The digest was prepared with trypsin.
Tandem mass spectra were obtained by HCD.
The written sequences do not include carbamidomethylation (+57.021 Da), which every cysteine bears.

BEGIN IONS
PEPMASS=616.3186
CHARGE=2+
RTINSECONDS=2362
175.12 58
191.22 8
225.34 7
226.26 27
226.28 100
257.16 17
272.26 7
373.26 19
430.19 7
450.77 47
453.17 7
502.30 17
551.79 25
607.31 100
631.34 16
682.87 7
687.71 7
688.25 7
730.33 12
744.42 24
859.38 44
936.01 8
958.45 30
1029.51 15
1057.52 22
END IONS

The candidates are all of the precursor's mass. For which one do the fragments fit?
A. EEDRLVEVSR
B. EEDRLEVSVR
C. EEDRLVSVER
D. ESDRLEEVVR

The answer is D.

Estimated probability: 99%
Assignments:
m/z 175.12: y1
m/z 257.16: y2-NH3
m/z 373.26: y3
m/z 430.19: b7^2
m/z 450.77: y7^2
m/z 502.30: y4
m/z 551.79: y9^2
m/z 607.31: parent-H2O^2
m/z 631.34: y5
m/z 730.33: b6
m/z 744.42: y6
m/z 859.38: b7
m/z 958.45: b8
m/z 1057.52: b9